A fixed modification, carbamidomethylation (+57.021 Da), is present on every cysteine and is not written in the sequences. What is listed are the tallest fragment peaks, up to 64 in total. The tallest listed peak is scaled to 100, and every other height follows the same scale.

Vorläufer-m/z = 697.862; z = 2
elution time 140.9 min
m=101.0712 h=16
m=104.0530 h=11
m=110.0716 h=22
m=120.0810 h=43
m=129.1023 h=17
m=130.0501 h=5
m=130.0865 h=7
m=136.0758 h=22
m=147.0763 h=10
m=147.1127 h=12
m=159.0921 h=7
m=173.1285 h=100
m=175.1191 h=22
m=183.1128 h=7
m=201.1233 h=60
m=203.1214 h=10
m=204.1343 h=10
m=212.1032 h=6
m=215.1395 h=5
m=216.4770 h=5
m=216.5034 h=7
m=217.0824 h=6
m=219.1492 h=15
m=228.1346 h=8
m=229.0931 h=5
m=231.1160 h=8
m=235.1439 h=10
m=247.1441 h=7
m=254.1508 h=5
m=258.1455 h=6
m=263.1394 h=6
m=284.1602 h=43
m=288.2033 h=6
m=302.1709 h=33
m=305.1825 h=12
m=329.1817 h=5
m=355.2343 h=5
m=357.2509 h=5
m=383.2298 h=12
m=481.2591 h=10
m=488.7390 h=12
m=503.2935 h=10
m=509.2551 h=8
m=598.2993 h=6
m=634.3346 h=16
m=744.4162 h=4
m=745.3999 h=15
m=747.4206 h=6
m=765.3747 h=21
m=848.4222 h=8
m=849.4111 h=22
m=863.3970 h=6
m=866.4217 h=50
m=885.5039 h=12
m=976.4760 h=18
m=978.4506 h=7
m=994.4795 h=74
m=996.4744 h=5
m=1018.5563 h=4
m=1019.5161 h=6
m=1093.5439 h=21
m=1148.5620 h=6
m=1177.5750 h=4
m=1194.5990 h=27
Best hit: SITVQTMMNTLR [confident]
Calculated mass: 1393.7058 Da | Cleavages seen: 9 of 11 | Organism: Homo sapiens | Termini: one end was not made by the enzyme | Order taken from the database: S1-I2, N9-T10
Peak identities: 175.1191 -> y_1, 288.2033 -> y_2, 503.2935 -> y_4, 634.3346 -> y_5, 765.3747 -> y_6, 866.4217 -> y_7, 994.4795 -> y_8, 1093.5439 -> y_9, 1194.5990 -> y_10, 201.1233 -> b_2, 302.1709 -> b_3, 976.4760 -> y_8-H2O, 488.7390 -> y_8-H2O++, 1177.5750 -> y_10-NH3, 183.1128 -> b_2-H2O, 284.1602 -> b_3-H2O, 383.2298 -> b_4-H2O, 173.1285 -> a_2, 215.1395 -> internal-IT, 228.1346 -> internal-VQ, 329.1817 -> internal-TVQ, 101.0712 -> Imm-Q, 104.0530 -> Imm-M

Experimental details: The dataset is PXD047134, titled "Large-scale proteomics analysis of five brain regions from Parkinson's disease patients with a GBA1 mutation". Species of origin: Homo sapiens. Sample details: material: brain tissue; clinical group: idiopathic Parkinson's disease. The proteins were cleaved with trypsin. Note that the data were acquired on Q Exactive HF with HCD fragmentation.